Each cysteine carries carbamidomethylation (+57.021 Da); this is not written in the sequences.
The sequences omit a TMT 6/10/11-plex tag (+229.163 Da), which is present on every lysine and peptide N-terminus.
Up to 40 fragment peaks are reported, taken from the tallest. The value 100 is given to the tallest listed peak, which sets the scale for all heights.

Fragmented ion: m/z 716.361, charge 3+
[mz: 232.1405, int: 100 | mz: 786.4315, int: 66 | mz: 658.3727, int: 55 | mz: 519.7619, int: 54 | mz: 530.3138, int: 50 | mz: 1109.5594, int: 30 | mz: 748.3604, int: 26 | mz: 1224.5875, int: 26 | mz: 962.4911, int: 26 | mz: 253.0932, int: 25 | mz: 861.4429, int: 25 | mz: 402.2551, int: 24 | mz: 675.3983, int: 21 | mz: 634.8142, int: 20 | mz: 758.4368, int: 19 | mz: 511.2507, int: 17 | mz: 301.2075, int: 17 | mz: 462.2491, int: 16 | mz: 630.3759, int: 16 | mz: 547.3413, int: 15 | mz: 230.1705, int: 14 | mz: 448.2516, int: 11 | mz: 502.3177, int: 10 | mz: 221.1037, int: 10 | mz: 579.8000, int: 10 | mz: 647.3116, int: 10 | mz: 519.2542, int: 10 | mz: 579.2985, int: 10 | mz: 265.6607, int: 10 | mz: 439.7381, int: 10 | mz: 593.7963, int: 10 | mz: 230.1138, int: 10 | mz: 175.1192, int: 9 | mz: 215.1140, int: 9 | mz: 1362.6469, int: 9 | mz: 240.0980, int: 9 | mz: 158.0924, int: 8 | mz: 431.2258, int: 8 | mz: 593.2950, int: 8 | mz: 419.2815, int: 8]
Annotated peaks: 232.1405 is y2 | 786.4315 is b5 | 658.3727 is b4 | 519.7619 is b7++ | 530.3138 is b3 | 1109.5594 is y10 | 748.3604 is y7 | 1224.5875 is y11 | 962.4911 is y9 | 253.0932 is int HD | 861.4429 is y8 | 402.2551 is b2 | 634.8142 is b9-H2O++ | 758.4368 is a5 | 511.2507 is b7-NH3++ | 301.2075 is b1 | 462.2491 is b6++ | 630.3759 is a4 | 230.1705 is tag ion | 502.3177 is a3 | 647.3116 is y6 | 519.2542 is y5 | 593.7963 is b8++ iso1 | 230.1138 is int TQ | 175.1192 is y1 | 215.1140 is y2-NH3 | 158.0924 is y1-NH3 | 431.2258 is y8++ | 593.2950 is b8++
Potential peptides: {"ATQQQHDFTLTQTADGR": "99%"}
PTMs: only the fixed ones
Calculated monoisotopic mass: 2146.0606 Da
Bond coverage: 14 of 16
Residues the ladder does not order: T13-D15

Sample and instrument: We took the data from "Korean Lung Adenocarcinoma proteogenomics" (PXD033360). Sample: Homo sapiens. Experimental condition: material: lung tissue; clinical group: never-smoker lung adenocarcinoma without EGFR or ALK alteration; extract: tryptic peptides, high-pH reversed-phase fraction, global proteome; fraction: 23. Digestion protease: trypsin. Fragmentation: HCD; instrument: Q Exactive.